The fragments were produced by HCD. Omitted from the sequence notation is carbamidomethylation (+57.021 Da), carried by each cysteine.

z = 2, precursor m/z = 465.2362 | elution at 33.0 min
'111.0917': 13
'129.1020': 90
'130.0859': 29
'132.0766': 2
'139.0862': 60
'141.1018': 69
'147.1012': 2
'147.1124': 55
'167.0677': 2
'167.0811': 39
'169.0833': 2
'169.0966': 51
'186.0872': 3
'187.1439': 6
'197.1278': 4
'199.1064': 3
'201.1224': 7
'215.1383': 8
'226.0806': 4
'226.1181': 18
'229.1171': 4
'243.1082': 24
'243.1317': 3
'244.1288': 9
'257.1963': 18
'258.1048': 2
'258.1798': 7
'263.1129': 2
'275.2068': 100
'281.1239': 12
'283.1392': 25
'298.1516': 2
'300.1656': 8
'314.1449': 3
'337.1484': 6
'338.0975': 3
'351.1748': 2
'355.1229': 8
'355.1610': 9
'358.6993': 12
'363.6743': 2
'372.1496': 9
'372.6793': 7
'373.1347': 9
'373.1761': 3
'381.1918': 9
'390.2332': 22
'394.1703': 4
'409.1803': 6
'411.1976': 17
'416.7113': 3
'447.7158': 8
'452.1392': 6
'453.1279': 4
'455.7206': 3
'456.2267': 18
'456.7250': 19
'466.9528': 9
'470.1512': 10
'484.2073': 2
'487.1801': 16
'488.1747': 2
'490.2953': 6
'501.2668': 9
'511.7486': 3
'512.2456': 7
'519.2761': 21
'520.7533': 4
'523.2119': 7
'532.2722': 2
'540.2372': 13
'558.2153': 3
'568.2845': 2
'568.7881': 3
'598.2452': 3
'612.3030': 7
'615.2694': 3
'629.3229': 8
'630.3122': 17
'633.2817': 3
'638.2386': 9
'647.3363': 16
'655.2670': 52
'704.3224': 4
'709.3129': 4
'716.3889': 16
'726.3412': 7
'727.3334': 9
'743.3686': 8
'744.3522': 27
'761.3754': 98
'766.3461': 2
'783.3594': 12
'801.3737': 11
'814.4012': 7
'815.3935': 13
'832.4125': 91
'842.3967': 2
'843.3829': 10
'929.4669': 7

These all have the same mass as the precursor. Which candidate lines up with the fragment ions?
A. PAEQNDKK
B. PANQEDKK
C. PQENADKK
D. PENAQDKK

Option B.

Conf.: 0.99
Explained peaks: [(275.2068, "y2"), (761.3754, "y6"), (832.4125, "y7"), (129.1020, "y1-H2O"), (141.1018, "a2"), (147.1124, "y1"), (655.2670, "b6"), (169.0966, "b2"), (130.0859, "y1-NH3"), (744.3522, "y6-NH3"), (283.1392, "b3"), (243.1082, "NQ internal"), (390.2332, "y3"), (519.2761, "y4"), (456.7250, "precursor-NH3^2"), (257.1963, "y2-H2O"), (456.2267, "precursor-H2O^2"), (630.3122, "y5-NH3"), (411.1976, "b4"), (647.3363, "y5"), (487.1801, "NQED internal"), (540.2372, "b5"), (815.3935, "y7-NH3"), (783.3594, "b7"), (372.1496, "NQE internal"), (381.1918, "y6^2"), (638.2386, "b6-NH3"), (373.1347, "QED internal"), (501.2668, "y4-H2O"), (244.1288, "DK internal"), (743.3686, "y6-H2O"), (629.3229, "y5-H2O"), (355.1229, "QED-H2O internal"), (814.4012, "y7-H2O"), (929.4669, "precursor"), (523.2119, "b5-NH3"), (512.2456, "a5"), (258.1798, "y2-NH3"), (372.6793, "y6-NH3^2"), (394.1703, "b4-NH3"), (416.7113, "y7^2"), (314.1449, "ANQ internal"), (186.0872, "AN internal")]